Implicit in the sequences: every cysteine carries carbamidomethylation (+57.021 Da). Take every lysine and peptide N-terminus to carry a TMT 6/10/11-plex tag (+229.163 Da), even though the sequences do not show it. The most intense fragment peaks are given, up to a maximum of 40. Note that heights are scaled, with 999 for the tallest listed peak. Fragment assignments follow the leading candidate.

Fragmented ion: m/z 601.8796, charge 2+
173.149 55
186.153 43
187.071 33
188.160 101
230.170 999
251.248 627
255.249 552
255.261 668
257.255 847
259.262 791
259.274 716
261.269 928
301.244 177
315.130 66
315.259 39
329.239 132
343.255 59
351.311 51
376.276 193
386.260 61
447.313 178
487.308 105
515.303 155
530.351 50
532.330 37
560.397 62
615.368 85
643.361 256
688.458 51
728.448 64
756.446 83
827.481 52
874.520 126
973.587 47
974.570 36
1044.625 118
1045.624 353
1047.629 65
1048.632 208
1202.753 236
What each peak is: 230.170 intact tag | 301.244 a1 | 329.239 b1 | 376.276 y1 | 386.260 b2 | 447.313 y2 | 487.308 a3 | 515.303 b3 | 560.397 y3 | 615.368 a4 | 643.361 b4 | 688.458 y4 | 728.448 a5 | 756.446 b5 | 827.481 b6 | 874.520 y6 | 1202.753 prec
Sequence: VGEQIAK [99%]
Mods: only the fixed ones | Explained intensity: 32% | Protein match: TNF ligand-like 2 (MGAL_10B025529, A0A0C5PT97) | Protein positions: 95-101 | Species: Mytilus galloprovincialis | Observed mass: 1201.745 Da

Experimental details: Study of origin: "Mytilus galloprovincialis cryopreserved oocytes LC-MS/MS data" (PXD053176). Organism of origin: Mytilus galloprovincialis. Recorded for this sample: material: oocytes; multiplexed conditions: seawater control, DMSO 1.5 M, ethylene glycol 1.5 M, each cryoprotectant with flash freezing or monitored slow freezing; fraction: 4. Digestion enzyme: trypsin. Spectra from LTQ Orbitrap Elite.